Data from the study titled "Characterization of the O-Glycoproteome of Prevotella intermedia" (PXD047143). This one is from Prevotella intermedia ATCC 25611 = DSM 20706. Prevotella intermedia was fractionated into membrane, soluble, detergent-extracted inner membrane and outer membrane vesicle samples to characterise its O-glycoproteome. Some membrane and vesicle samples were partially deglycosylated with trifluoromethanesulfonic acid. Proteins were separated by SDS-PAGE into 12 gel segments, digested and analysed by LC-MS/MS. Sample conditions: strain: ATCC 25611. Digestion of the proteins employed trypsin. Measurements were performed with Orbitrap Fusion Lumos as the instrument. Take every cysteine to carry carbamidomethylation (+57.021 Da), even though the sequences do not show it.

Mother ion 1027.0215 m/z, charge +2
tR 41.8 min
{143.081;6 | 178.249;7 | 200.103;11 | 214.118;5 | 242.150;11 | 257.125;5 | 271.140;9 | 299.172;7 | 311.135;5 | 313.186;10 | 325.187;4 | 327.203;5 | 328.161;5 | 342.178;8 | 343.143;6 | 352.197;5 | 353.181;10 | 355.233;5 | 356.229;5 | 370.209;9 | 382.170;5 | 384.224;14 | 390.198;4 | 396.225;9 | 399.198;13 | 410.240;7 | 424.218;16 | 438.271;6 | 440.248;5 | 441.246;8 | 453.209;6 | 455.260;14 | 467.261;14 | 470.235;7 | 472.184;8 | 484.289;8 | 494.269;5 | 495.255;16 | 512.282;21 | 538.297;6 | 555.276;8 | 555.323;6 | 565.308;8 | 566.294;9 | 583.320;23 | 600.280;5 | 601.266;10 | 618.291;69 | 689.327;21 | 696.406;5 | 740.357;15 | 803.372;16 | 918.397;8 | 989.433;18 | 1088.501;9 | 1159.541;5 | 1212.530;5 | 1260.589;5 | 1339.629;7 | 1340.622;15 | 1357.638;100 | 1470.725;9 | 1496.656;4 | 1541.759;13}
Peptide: AAAQGIAIPTAVADNAPMNEK - almost certain, 99%
Modified residues: none
Chemical formula: C87H145N25O30S
Error: -1.2 ppm
Share of listed intensity explained: 75%
Backbone bonds with an ion: 16 of 20
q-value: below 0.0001
Protein match: Arginine--tRNA ligase (argS, A0A2M8TPC3)
Residues: 501-521
Measured neutral mass: 2052.028 Da
Residues whose order the peaks leave open: P17-M18, N19-K21
Annotated peaks: b2 (143.081), AQ internal (200.103), b3 (214.118), GIA internal (242.150), AQG internal (257.125), AAQ internal (271.140), QGI internal (299.172), AAQG internal (328.161), b4 (342.178), PMN internal (343.143), GIAI internal (355.233), AQGI internal (370.209), b5-NH3 (382.170), y3 (390.198), b5 (399.198), PTAVA internal (440.248), PMNE internal (472.184), a6 (484.289), b6-H2O (494.269), b6-NH3 (495.255), b6 (512.282), PTAVAD internal (555.276), a7 (555.323), b7-H2O (565.308), b7-NH3 (566.294), b7 (583.320), y5-H2O (600.280), y5-NH3 (601.266), y5 (618.291), y6 (689.327), b8 (696.406), y7 (803.372), y8 (918.397), y9 (989.433), y10 (1088.501), y11 (1159.541), y12 (1260.589), y13-H2O (1339.629), y13-NH3 (1340.622), y13 (1357.638), y14 (1470.725), y15 (1541.759)